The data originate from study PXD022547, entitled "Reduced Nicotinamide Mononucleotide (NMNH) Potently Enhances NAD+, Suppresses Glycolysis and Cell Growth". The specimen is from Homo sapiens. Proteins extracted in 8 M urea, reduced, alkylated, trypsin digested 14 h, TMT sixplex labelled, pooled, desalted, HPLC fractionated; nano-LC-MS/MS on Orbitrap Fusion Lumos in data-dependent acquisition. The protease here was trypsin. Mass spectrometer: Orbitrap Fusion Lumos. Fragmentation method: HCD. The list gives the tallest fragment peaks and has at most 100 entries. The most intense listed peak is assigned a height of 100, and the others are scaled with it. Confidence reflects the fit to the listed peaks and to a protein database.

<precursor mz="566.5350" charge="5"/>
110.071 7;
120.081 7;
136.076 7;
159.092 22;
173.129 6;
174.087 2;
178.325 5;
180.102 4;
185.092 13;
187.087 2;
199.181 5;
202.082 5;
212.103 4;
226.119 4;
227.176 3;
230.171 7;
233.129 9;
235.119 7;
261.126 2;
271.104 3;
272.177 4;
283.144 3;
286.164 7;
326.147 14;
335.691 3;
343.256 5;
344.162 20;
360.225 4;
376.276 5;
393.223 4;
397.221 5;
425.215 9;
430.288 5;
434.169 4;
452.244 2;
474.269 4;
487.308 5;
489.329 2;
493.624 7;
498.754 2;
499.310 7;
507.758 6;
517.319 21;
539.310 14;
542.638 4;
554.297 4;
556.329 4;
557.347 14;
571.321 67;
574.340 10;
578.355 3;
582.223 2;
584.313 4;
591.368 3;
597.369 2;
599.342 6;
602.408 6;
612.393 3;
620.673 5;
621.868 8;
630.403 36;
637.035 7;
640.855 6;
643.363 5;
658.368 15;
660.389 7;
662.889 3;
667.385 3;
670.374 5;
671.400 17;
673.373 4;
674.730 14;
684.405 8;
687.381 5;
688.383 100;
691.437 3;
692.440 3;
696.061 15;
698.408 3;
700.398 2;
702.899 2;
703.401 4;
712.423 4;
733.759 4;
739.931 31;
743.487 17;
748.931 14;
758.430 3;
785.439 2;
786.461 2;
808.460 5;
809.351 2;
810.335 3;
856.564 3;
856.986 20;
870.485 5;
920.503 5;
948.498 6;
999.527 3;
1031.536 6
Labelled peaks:
mz,ion
376.276,y1
557.347,y7 2+
621.868,y8 2+
671.400,y9 2+
739.931,y10 2+
493.624,y10 3+
808.460,y11 2+
539.310,y11 3+
856.986,y12 2+
620.673,y13 3+
658.368,y14 3+
696.061,y15 3+
733.759,y16 3+
343.256,b1
430.288,b2
517.319,b3
630.403,b4
743.487,b5
856.564,b6
487.308,y2-H2O
662.889,y9-NH3 2+
499.310,b3-H2O
612.393,b4-H2O
489.329,a3
602.408,a4
110.071,imm. H
230.171,intact tag
Plausible peptides: {"[+229.1629]-LSSLIILM[+15.9949]PHHVEPLERLEK[+229.1629]": "almost certain"}
Intensity explained: 35%
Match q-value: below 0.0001
From protein: Serpin H1 (SERPINH1, P50454)
Protein positions: 264-283
Species: Homo sapiens
Observed mass: 2827.639 Da
Residues the ladder does not order: P14-E19